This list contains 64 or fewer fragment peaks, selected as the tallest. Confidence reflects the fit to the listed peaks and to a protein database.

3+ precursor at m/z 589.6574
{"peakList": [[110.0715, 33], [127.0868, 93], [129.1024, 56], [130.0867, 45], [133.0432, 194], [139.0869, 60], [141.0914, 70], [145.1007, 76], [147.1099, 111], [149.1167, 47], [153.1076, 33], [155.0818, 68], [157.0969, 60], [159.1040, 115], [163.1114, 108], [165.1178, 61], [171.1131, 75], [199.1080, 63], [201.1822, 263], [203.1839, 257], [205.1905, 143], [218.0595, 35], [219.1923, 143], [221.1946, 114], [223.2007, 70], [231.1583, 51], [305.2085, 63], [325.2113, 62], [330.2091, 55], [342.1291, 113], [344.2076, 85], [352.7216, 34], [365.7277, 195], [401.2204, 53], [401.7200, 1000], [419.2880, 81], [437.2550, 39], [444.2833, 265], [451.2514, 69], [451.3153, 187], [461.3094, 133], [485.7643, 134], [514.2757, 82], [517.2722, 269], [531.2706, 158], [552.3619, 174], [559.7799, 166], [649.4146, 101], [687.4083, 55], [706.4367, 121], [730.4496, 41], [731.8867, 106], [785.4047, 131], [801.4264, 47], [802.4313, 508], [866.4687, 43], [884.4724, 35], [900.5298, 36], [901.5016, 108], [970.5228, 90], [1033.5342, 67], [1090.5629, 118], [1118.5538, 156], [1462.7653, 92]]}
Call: (+304.21)-RPEDVC(+57.02)GPTK(+304.21) (near certain)
Formula: C61[13C]14H127N21[15N]2O23S
Calculated mass: 1765.9606 Da
Error: -5.8 ppm
Explained intensity: 54%
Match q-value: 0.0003
Matched peaks:
* 127.0868 = int. GP-CO
* 133.0432 = imm C(cam)
* 155.0818 = int. GP
* 171.1131 = int. PT-CO
* 199.1080 = int. PT
* 218.0595 = int. C(+57.02)G
* 231.1583 = b1++
* 305.2085 = intact tag
* 325.2113 = y3++
* 342.1291 = int. PED
* 344.2076 = b3++
* 401.7200 = b4++
* 451.2514 = b5++
* 451.3153 = y1
* 461.3094 = b1
* 531.2706 = b6++
* 552.3619 = y2
* 559.7799 = b7++
* 649.4146 = y3
* 687.4083 = b3
* 706.4367 = y4
* 785.4047 = b4-NH3
* 802.4313 = b4
* 866.4687 = y5
* 884.4724 = b5-NH3
* 901.5016 = b5
* 1090.5629 = a7
* 1118.5538 = b7

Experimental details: Species of origin: Capra hircus. Sample details: strain: Anhui white goat; material: ovary; itraq mix: prepubertal and pubertal ovaries. Digest: trypsin. Instrument: Q Exactive HF.